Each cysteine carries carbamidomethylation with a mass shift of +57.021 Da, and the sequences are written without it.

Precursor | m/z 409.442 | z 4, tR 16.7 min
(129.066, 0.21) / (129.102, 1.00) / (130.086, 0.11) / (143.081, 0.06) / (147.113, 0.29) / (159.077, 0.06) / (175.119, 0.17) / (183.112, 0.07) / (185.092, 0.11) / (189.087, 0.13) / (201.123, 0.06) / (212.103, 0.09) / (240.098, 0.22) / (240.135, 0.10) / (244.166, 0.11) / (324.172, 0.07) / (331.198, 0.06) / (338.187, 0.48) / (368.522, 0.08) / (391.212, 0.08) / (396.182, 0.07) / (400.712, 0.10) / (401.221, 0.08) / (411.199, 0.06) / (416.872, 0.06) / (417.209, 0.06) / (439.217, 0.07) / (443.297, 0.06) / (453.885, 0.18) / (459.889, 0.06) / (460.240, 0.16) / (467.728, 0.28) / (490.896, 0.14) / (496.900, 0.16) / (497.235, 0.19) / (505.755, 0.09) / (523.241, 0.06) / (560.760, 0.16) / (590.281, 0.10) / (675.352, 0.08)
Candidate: EQEKGEGSDSKESPK
ID confidence: 0.99
Modifications: none; Formula: C65H107N19O30; Protein match: La-related protein 1 (LARP1, Q6PKG0); Residues: 208-222; Organism: Homo sapiens; Order not fixed by the main ion series: E1-Q2, G5-E6, S8-D9, S10-K11
Peak annotations:
y1-H2O	129.102
y6^2+	338.187
y1	147.113
y9^2+	467.728
b2-H2O	240.098
b4-H2O	497.235
y11^2+	560.760
y4	460.240
y2	244.166
y1-NH3	130.086
y8^2+	439.217
y10-H2O^2+	523.241
y12^3+ M+1	417.209
y12^3+	416.872
y13^3+	459.889
y3	331.198

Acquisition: The analysed material came from Homo sapiens. Sample details: material: glioblastoma cell line cells. Note that fragmentation was by HCD.